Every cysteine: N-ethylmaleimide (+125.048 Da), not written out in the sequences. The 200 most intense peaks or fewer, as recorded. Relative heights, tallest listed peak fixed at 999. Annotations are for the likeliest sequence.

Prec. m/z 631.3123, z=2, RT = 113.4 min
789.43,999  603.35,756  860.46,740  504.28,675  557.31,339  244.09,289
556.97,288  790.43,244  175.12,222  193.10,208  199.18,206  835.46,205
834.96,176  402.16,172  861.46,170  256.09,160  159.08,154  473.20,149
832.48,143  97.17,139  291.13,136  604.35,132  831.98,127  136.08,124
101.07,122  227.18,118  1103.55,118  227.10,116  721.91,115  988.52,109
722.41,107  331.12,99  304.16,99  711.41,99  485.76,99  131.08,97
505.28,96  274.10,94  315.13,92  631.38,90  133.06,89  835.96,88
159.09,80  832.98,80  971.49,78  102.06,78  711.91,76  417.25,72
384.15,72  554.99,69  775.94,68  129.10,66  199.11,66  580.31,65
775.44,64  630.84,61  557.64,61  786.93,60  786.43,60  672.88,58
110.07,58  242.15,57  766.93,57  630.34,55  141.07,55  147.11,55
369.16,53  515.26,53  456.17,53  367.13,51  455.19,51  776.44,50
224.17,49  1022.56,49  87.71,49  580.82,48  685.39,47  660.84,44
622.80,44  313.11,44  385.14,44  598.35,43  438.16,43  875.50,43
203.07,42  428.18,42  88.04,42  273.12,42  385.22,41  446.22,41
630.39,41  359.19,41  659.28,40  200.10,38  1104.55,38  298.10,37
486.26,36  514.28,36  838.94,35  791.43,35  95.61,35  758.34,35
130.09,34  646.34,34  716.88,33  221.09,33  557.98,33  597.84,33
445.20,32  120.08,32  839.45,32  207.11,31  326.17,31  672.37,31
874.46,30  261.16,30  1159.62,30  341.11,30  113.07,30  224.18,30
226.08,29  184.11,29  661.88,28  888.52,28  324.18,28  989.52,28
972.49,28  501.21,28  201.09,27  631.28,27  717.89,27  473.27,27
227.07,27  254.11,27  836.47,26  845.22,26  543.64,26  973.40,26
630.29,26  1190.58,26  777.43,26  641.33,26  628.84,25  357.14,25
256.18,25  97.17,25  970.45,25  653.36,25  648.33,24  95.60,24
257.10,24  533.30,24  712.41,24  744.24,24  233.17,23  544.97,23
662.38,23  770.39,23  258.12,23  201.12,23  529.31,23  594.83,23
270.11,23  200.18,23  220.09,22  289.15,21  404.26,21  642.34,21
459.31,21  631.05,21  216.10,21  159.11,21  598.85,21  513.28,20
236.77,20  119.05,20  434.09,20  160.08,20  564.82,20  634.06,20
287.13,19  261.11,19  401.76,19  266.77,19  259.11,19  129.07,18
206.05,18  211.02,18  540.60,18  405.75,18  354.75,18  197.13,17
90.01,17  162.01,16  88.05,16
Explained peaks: 175.12 -> y1+ | 304.16 -> y2+ | 417.25 -> y3+ | 504.28 -> y4+ | 603.35 -> y5+ | 789.43 -> y6+ | 860.46 -> y7+ | 988.52 -> y8+ | 1103.55 -> y9+ | 1190.58 -> y10+ | 159.08 -> b2+ | 274.10 -> b3+ | 402.16 -> b4+ | 473.20 -> b5+ | 659.28 -> b6+ | 758.34 -> b7+ | 287.13 -> y2-NH3+ | 486.26 -> y4-H2O+ | 971.49 -> y8-NH3+ | 485.76 -> y8-H2O++ | 141.07 -> b2-H2O+ | 256.09 -> b3-H2O+ | 384.15 -> b4-H2O+ | 385.14 -> b4-NH3+ | 455.19 -> b5-H2O+ | 456.17 -> b5-NH3+ | 131.08 -> a2+ | 445.20 -> a5+ | 631.28 -> a6+ | 622.80 -> precursor-NH3++ | 200.10 -> internal QA | 201.12 -> internal SL | 203.07 -> internal SD | 216.10 -> internal DQ-CO | 244.09 -> internal DQ | 258.12 -> internal AW | 313.11 -> internal SDQ-H2O | 315.13 -> internal DQA | 331.12 -> internal SDQ | 501.21 -> internal DQAW | 88.04 -> D immonium | 101.07 -> Q immonium | 102.06 -> E immonium | 159.09 -> W immonium | 160.08 -> b2+ 13C | 257.10 -> b3-H2O+ 13C | 505.28 -> y4+ 13C | 604.35 -> y5+ 13C | 790.43 -> y6+ 13C | 791.43 -> y6+ 13C2 | 861.46 -> y7+ 13C | 972.49 -> y8-NH3+ 13C | 989.52 -> y8+ 13C | 1104.55 -> y9+ 13C
Peptide: ASDQAWVSLER (prob. 0.99)
Modified residues: none | Error: +0.1 ppm | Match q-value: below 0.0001 | Source protein: Dynein heavy chain, cytoplasmic (Dhc64C, P37276) | Protein positions: 2680-2690
Likely also present: GYPEVALHFVKDEKTR, 3+, precursor 630.33. Ions: 221.09 -> b2+ | 404.26 -> y3+ | 533.30 -> y4+ | 648.33 -> y5+ | 875.50 -> y7+ | 1022.56 -> y8+ | 1159.62 -> y9+

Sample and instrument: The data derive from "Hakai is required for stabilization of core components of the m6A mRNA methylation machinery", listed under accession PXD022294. Biological source: Drosophila melanogaster. The sample: strain: S2R+; material: cells; genotype: control knockdown (lacZ dsRNA). Digested with trypsin. Measured on Q Exactive Plus (HCD).